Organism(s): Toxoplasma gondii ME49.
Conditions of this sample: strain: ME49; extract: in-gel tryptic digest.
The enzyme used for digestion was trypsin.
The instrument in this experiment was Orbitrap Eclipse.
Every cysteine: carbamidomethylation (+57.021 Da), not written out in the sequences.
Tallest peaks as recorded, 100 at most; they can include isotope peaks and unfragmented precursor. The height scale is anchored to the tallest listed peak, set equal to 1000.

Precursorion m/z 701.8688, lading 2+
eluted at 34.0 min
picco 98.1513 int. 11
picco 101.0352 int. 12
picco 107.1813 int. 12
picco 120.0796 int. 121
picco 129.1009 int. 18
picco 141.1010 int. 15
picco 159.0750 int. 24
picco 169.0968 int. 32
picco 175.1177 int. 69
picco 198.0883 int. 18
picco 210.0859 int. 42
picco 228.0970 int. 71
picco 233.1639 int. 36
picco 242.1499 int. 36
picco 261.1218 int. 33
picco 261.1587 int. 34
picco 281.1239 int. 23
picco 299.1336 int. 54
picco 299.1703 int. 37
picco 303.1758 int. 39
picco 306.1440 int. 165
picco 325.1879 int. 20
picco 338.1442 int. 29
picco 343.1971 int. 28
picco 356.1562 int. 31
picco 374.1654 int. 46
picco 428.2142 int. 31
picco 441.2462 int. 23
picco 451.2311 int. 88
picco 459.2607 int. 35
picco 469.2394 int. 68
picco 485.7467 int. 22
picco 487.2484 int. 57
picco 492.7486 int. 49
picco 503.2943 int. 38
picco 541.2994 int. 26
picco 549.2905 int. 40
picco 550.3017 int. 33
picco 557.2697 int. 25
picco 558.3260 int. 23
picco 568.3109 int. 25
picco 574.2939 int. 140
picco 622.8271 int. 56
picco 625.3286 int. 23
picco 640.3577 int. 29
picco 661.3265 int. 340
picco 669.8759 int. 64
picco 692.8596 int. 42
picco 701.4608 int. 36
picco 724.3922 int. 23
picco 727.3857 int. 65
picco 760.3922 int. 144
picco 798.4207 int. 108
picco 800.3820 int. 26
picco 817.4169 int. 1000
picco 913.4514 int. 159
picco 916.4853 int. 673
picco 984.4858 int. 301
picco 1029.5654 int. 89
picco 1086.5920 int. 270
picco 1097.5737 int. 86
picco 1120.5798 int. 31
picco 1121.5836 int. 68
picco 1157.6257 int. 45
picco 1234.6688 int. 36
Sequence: GSTAGLVGVSPSSQR (firm)
Modifications: none
Elemental formula: C57H99N19O22
Calculated mass: 1401.7212 Da
Share of listed intensity explained: 61%
Backbone bonds with an ion: 10 of 14
Source protein: MIF4G domain-containing protein (TGME49_254940, S8GIF7)
Order taken from the database: G1-T3, P11-S13
Assigned peaks: 175.1177 is y1; 228.0970 is b3-H2O; 242.1499 is internal-AGL; 299.1336 is b4-H2O; 303.1758 is y2; 343.1971 is internal-TAGL; 356.1562 is b5-H2O; 374.1654 is b5; 469.2394 is b6-H2O; 487.2484 is b6; 557.2697 is y5-NH3; 568.3109 is b7-H2O; 574.2939 is y5; 625.3286 is b8-H2O; 661.3265 is y6; 692.8596 is p-H2O++; 724.3922 is b9-H2O; 760.3922 is y7; 800.3820 is y8-NH3; 817.4169 is y8; 916.4853 is y9; 1029.5654 is y10; 1086.5920 is y11; 1157.6257 is y12